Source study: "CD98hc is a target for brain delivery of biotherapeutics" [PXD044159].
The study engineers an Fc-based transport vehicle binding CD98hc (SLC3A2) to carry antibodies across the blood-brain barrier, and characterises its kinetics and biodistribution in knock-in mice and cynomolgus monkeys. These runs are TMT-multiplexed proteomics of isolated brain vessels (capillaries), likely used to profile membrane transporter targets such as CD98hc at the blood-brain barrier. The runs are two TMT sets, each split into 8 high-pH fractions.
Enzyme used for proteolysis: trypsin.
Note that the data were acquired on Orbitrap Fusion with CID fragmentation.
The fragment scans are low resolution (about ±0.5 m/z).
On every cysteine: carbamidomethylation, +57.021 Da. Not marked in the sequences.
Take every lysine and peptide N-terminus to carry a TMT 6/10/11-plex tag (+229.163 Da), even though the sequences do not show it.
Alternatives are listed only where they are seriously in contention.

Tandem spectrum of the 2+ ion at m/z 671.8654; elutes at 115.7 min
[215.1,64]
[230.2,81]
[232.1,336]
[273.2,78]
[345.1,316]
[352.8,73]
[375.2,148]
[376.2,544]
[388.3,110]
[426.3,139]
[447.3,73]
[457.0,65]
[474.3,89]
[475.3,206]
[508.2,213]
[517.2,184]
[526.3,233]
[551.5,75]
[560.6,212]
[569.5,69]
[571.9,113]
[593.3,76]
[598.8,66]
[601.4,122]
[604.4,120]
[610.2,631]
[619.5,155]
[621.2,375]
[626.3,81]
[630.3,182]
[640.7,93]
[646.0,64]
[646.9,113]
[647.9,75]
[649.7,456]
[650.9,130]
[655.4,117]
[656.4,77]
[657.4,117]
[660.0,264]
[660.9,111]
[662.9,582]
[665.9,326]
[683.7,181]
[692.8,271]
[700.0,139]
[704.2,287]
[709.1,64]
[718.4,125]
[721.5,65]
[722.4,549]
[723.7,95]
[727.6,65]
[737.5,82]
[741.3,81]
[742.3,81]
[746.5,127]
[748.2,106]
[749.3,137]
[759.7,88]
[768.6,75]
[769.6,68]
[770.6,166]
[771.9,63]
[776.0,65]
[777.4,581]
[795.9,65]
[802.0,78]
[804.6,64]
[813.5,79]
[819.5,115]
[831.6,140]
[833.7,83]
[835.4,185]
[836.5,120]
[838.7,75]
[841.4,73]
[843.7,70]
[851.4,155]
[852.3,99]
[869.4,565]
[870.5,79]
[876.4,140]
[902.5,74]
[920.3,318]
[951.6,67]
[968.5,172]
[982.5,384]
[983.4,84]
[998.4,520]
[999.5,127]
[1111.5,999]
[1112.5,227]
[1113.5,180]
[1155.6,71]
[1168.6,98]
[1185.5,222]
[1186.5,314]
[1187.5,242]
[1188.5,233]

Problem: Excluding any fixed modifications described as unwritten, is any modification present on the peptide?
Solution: No, nothing to report.

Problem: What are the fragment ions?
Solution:
mz,ion
215.1,y2-17
232.1,y2
345.1,b1
474.3,y4
508.2,b2
593.3,a3
621.2,y5 or b3
662.9,precursor-18(2+)
722.4,y6
835.4,y7
836.5,y7 13C
841.4,a5
851.4,b5-18
852.3,b5-18 13C
869.4,b5
870.5,b5 13C
982.5,b6
983.4,b6 13C
998.4,y8
999.5,y8 13C
1111.5,b7
1112.5,b7 13C
1168.6,b8

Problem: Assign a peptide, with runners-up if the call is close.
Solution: DYITFIEGR, probability 0.99

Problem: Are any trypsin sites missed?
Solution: Zero missed sites.

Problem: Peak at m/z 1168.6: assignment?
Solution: m/z 1168.6 is assigned as b8, that is, the first 8 residues (DYITFIEG), charge 1+.

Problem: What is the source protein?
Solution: Membrane-bound glycerophospholipid O-acyltransferase 2 (MBOAT2, Q6ZWT7), residues 197 to 205.

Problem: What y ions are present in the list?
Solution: y2, y4, y6, y7 and y8.